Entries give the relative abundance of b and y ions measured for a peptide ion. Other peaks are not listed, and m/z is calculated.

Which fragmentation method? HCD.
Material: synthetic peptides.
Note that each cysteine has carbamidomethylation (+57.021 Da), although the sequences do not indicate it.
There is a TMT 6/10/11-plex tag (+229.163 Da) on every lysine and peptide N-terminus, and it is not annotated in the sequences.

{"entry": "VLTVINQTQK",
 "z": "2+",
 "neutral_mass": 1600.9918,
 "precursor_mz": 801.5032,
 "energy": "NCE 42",
 "mz": [329.239, 376.276, 442.323, 504.334, 543.370, 605.382, 642.439, 733.441, 755.523, 847.484, 869.566, 960.568, 997.624, 1059.636, 1098.672, 1160.684, 1273.768],
 "I": [100, 42, 52, 20, 67, 18, 30, 8, 13, 12, 7, 8, 2, 3, 1, 3, 3],
 "ann": ["b1", "y1", "b2", "y2", "b3", "y3", "b4", "y4", "b5", "y5", "b6", "y6", "b7", "y7", "b8", "y8", "y9"]}

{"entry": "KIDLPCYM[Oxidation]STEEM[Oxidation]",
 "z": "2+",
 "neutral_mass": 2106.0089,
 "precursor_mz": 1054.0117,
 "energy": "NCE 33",
 "mz": [166.053, 295.096, 424.138, 525.186, 587.428, 593.357, 612.218, 674.889, 700.512, 748.406, 791.922, 815.539, 842.446, 906.967, 922.317, 928.623, 971.489, 1025.676, 1179.400, 1185.707, 1348.770, 1495.805],
 "I": [21, 13, 2, 4, 23, 28, 3, 33, 12, 27, 10, 100, 7, 13, 1, 48, 8, 2, 3, 8, 9, 2],
 "ann": ["y1", "y2", "y3", "y4", "b1", "b6++", "y5", "b7++", "b2", "b8++", "b9++", "b3", "b10++", "b11++", "y7", "b4", "b12++", "b5", "y9", "b6", "b7", "b8"]}

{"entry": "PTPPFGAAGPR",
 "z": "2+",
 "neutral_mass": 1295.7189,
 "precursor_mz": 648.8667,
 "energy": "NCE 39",
 "mz": [175.119, 272.172, 327.223, 329.193, 386.709, 400.230, 428.271, 435.235, 471.267, 525.323, 528.289, 675.357, 769.445, 772.410, 826.466, 869.463, 897.503, 968.540, 970.510, 1025.562],
 "I": [19, 11, 6, 15, 6, 7, 96, 14, 7, 3, 13, 6, 7, 23, 19, 100, 18, 13, 15, 9],
 "ann": ["y1", "y2", "b1", "y3", "y8++", "y4", "b2", "y9++", "y5", "b3", "y6", "y7", "b5", "y8", "b6", "y9", "b7", "b8", "y10", "b9"]}

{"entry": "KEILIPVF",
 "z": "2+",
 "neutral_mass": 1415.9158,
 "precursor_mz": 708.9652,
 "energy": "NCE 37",
 "mz": [166.086, 265.155, 362.207, 471.823, 475.292, 528.365, 576.891, 587.428, 626.426, 716.471, 829.555, 942.639, 1055.723],
 "I": [7, 4, 12, 100, 1, 58, 6, 4, 4, 9, 15, 31, 14],
 "ann": ["y1", "y2", "y3", "b4++", "y4", "b5++", "b6++", "b1", "b7++", "b2", "b3", "b4", "b5"]}

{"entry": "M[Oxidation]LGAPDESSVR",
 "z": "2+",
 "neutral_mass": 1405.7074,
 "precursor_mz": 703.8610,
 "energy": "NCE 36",
 "mz": [175.119, 274.187, 361.219, 377.206, 448.251, 490.290, 547.311, 577.294, 618.348, 789.374, 830.428, 860.411, 917.432, 959.471, 1030.516, 1046.503, 1133.535],
 "I": [47, 6, 5, 19, 46, 6, 5, 100, 28, 30, 18, 13, 45, 4, 39, 2, 5],
 "ann": ["y1", "y2", "y3", "b1", "y4", "b2", "b3", "y5", "b4", "y7", "b6", "y8", "y9", "b7", "y10", "b8", "b9"]}

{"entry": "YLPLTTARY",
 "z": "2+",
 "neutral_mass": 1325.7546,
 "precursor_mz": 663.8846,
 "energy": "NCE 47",
 "mz": [182.081, 338.182, 393.234, 409.219, 506.318, 510.267, 603.370, 611.315, 716.454, 724.399, 817.502, 821.452, 918.550, 934.536, 989.587],
 "I": [1, 4, 78, 5, 100, 4, 5, 5, 19, 3, 4, 15, 2, 10, 3],
 "ann": ["y1", "y2", "b1", "y3", "b2", "y4", "b3", "y5", "b4", "y6", "b5", "y7", "b6", "y8", "b7"]}

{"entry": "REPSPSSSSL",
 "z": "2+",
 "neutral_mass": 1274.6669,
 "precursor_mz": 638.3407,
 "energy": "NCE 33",
 "mz": [132.102, 219.134, 306.166, 386.271, 393.198, 398.729, 442.245, 485.761, 529.277, 572.793, 577.283, 699.399, 761.368, 883.484, 970.516, 1057.548, 1144.580],
 "I": [7, 28, 6, 10, 3, 2, 14, 21, 55, 100, 28, 11, 17, 4, 4, 5, 2],
 "ann": ["y1", "y2", "y3", "b1", "y4", "b5++", "b6++", "b7++", "b8++", "b9++", "y6", "b4", "y8", "b6", "b7", "b8", "b9"]}

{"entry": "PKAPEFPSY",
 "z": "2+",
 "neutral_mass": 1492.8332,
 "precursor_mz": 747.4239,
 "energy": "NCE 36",
 "mz": [182.081, 269.113, 366.166, 426.789, 491.310, 513.234, 564.845, 613.371, 656.887, 684.481, 755.518, 852.571, 981.613, 1128.682],
 "I": [6, 14, 30, 3, 100, 6, 52, 11, 11, 22, 27, 3, 42, 21],
 "ann": ["y1", "y2", "y3", "b4++", "b5++", "y4", "b6++", "b7++", "b8++", "b2", "b3", "b4", "b5", "b6"]}

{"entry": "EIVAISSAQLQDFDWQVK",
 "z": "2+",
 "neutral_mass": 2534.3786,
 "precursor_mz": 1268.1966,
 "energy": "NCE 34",
 "mz": [359.213, 376.276, 472.297, 475.344, 571.365, 603.403, 642.402, 755.486, 789.482, 842.518, 904.509, 929.551, 1000.588, 1051.577, 1128.646, 1166.604, 1294.663, 1407.747],
 "I": [48, 52, 51, 25, 62, 18, 100, 47, 48, 20, 5, 7, 5, 22, 8, 7, 5, 5],
 "ann": ["b1", "y1", "b2", "y2", "b3", "y3", "b4", "b5", "y4", "b6", "y5", "b7", "b8", "y6", "b9", "y7", "y8", "y9"]}

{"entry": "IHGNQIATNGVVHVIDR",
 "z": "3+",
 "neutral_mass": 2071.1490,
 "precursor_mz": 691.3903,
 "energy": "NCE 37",
 "mz": [175.119, 240.660, 269.171, 290.146, 320.182, 326.192, 343.254, 369.716, 390.222, 403.230, 446.764, 447.761, 480.313, 482.282, 502.298, 504.783, 532.806, 537.335, 555.307, 589.828, 618.338, 639.357, 651.378, 738.426, 779.436, 837.494, 892.012, 892.520, 894.516, 963.557, 1008.559, 1109.606, 1180.643, 1293.727],
 "I": [47, 6, 5, 13, 10, 35, 12, 2, 100, 9, 16, 2, 13, 8, 18, 1, 2, 8, 1, 1, 10, 23, 24, 19, 17, 3, 3, 7, 10, 5, 10, 13, 12, 1],
 "ann": ["y1", "b2++", "b3++", "y2", "y5++", "b4++", "b1", "y6++", "b5++", "y3", "b6++", "y8++", "b2", "b7++", "y4", "y9++", "b8++", "b3", "y10++", "b9++", "b10++", "y5", "b4", "y6", "b5", "y7", "b15++", "b6", "y8", "b7", "y9", "y10", "y11", "y12"]}